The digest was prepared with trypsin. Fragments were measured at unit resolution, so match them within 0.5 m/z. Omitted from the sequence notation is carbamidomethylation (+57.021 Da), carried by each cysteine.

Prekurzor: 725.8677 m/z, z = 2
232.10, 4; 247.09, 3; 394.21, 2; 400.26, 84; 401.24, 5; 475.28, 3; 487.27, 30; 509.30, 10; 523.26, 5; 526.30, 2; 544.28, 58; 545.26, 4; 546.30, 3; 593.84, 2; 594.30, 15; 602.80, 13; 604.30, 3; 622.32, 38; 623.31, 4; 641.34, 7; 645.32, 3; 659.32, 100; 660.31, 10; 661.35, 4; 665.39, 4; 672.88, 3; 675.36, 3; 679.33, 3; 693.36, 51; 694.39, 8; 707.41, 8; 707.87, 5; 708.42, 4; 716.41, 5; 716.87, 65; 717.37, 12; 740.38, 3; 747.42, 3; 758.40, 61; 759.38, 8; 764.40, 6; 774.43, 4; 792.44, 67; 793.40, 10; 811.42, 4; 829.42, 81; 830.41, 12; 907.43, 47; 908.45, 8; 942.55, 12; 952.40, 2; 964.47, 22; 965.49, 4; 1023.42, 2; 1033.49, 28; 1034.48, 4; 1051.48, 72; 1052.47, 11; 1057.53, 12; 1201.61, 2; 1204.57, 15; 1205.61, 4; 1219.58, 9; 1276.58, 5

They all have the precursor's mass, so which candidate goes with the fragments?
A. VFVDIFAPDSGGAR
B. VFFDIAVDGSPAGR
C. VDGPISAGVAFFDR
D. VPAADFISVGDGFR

B.

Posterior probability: 99%
Fragment matches: y7 (659.32) | y4 (400.26) | y9 (829.42) | b10 (1051.48) | b7 (792.44) | precursor-18(2+) (716.87) | y8 (758.40) | y6 (544.28) | b6 (693.36) | b8 (907.43) | b5 (622.32) | y5 (487.27) | b10-18 (1033.49) | b9 (964.47) | y12 (1204.57) | a5 (594.30) | y12(2+) (602.80) | y9 isotope (830.41) | y11 (1057.53) | y10 (942.55) | b10 isotope (1052.47) | b7 isotope (793.40) | y7 isotope (660.31) | b4 (509.30) | b12 (1219.58) | b6 isotope (694.39) | b8 isotope (908.45) | y8 isotope (759.38) | y7-18 (641.34) | a7 (764.40) | y4 isotope (401.24) | b13 (1276.58) | y6 isotope (545.26) | b5 isotope (623.31) | y12 isotope (1205.61) | b9 isotope (965.49) | b10-18 isotope (1034.48) | b7-18 (774.43) | y9-18 (811.42) | y2 (232.10) | a6 (665.39) | b2 (247.09) | y8-18 (740.38) | b6-18 (675.36) | b5-18 (604.30) | b3 (394.21) | y12-18(2+) (593.84) | y6-18 (526.30) | b12-18 (1201.61)